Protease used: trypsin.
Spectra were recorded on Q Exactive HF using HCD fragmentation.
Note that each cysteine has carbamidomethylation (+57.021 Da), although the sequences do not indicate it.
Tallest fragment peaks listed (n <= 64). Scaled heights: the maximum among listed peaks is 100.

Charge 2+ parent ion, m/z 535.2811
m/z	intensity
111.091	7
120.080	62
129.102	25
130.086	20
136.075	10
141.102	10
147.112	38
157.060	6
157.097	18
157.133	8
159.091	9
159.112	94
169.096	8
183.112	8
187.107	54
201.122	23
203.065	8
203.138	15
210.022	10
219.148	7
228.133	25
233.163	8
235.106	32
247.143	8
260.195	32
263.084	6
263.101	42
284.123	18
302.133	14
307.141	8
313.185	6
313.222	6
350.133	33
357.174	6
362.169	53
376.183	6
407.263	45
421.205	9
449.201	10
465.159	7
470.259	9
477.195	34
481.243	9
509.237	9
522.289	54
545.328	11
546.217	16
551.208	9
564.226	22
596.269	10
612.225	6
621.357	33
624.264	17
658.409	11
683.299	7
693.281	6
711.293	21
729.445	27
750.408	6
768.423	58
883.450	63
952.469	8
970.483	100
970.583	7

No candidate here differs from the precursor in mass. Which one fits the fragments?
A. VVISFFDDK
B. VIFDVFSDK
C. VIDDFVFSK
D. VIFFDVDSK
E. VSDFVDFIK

Option E. Matched b and y ions: 2 for A, 2 for B, 2 for C, 2 for D and 11 for E.

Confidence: confident
Peak annotations: 970.483 [y8+] | 159.112 [a2+] | 883.450 [y7+] | 120.080 [imm F] | 768.423 [y6+] | 187.107 [b2+] | 522.289 [y4+] | 362.169 [internal DFV] | 407.263 [y3+] | 263.101 [internal DF] | 147.112 [y1+] | 477.195 [internal DFVD] | 621.357 [y5+] | 350.133 [internal SDF] | 235.106 [internal DF-CO] | 260.195 [y2+] | 129.102 [y1-H2O+] | 130.086 [y1-NH3+] | 284.123 [b3-H2O+] | 302.133 [b3+] | 449.201 [b4+] | 509.237 [internal FVDF] | 421.205 [a4+] | 169.096 [b2-H2O+] | 952.469 [y8-H2O+] | 203.065 [internal SD] | 247.143 [internal FV] | 219.148 [internal FV-CO] | 376.183 [internal DFI] | 750.408 [y6-H2O+]